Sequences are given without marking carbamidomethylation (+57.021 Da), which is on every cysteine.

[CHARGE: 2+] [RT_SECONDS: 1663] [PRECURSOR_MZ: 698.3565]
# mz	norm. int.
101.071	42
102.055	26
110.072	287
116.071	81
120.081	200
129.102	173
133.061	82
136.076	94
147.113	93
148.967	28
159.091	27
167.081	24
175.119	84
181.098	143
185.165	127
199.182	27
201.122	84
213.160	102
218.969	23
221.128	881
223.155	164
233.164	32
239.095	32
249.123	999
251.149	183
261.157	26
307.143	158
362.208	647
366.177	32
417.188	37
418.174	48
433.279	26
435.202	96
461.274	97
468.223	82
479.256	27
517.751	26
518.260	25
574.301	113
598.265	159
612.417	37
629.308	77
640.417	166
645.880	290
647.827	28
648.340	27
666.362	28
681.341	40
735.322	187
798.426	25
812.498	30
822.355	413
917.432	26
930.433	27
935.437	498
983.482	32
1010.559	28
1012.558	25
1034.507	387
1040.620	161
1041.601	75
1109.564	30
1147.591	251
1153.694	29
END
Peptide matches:
1. TFLVISHYQCK (firm, 99%)
PTMs: only the fixed ones
Elemental formula: C64H98N16O17S
Theoretical neutral mass: 1394.7017 Da
Precursor error: -2.3 ppm
Explained intensity: 74%
Cleavages seen: 10 of 10
Ion assignments: [(249.123, "b(2)"), (221.128, "a(2)"), (362.208, "b(3)"), (935.437, "y(7)"), (822.355, "y(6)"), (1034.507, "y(8)"), (110.072, "Imm-H"), (1147.591, "y(9)"), (120.081, "Imm-F"), (735.322, "y(5)"), (129.102, "y(1)-H2O"), (598.265, "y(4)"), (307.143, "y(2)"), (185.165, "int(LV-CO)"), (574.301, "y(9)(2+)"), (213.160, "int(LV)"), (461.274, "b(4)"), (435.202, "y(3)"), (136.076, "Imm-Y"), (147.113, "y(1)"), (201.122, "int(IS)"), (468.223, "y(7)(2+)"), (418.174, "y(3)-NH3"), (101.071, "Imm-Q"), (417.188, "y(3)-H2O"), (647.827, "y(10)(2+)"), (433.279, "a(4)"), (917.432, "y(7)-H2O")]

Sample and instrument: The sample originates from Homo sapiens. Method used for fragmentation: HCD.